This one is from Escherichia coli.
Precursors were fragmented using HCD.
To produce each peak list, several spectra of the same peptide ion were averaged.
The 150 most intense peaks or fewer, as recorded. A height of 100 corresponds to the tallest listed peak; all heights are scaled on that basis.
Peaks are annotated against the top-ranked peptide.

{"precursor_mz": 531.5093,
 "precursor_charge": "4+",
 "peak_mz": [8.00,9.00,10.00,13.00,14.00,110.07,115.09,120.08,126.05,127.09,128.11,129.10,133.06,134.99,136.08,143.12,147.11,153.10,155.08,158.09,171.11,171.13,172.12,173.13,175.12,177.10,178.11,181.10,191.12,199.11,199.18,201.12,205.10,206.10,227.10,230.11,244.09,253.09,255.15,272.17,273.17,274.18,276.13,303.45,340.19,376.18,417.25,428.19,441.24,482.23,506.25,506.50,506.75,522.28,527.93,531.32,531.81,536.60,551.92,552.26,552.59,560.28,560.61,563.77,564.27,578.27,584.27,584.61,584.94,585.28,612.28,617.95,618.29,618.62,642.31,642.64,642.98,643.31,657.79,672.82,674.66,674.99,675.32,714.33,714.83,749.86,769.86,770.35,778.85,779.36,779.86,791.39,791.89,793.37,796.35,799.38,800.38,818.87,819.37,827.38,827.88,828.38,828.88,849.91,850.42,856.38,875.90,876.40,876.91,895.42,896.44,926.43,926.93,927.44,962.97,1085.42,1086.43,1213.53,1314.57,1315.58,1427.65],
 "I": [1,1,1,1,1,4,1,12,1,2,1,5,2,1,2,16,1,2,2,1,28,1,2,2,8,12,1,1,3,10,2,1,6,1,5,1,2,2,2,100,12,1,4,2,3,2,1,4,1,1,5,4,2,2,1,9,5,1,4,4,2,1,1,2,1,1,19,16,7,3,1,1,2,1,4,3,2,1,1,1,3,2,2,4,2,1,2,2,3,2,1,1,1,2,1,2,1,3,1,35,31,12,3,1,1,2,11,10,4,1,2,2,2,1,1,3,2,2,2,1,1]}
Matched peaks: 110.07 H immonium | 127.09 PG-CO internal | 136.08 Y immonium | 155.08 PG internal | 158.09 y1-NH3 | 171.11 a2 | 172.12 a2 13C | 175.12 y1 | 181.10 b2-H2O | 199.11 b2 | 227.10 PE internal | 253.09 HD internal | 255.15 y2-NH3 | 272.17 y2 | 273.17 y2 13C | 274.18 y2 13C2 | 340.19 PEL internal | 376.18 y9+++ | 441.24 PELT internal | 506.25 y4-H2O | 563.77 b10++ | 564.27 b10++ 13C | 612.28 y10-H2O++ | 617.95 b16+++ | 618.29 b16+++ 13C | 618.62 b16+++ 13C2 | 642.31 y16+++ | 642.64 y16+++ 13C | 642.98 y16+++ 13C2 | 643.31 y16+++ 13C3 | 674.66 y17+++ | 674.99 y17+++ 13C | 675.32 y17+++ 13C2 | 791.39 b14-H2O++ | 791.89 b14-H2O++ 13C | 793.37 y13++ | 849.91 y14++ | 850.42 y14++ 13C | 926.43 b16++ | 926.93 b16++ 13C | 927.44 b16++ 13C2 | 962.97 y16++
Possible peptides:
- TPPELTKDDERYPGHDPR (90%)
Mods: none | Theoretical neutral mass: 2122.0079 Da | Intensity explained: 42% | Bonds covered: 8 of 17 | From protein: 2,3-bisphosphoglycerate-dependent phosphoglycerate mutase (gpmA, P62707) | Residues: 122-139 | Order taken from the database: P3-E4, T6-D9, R11-D16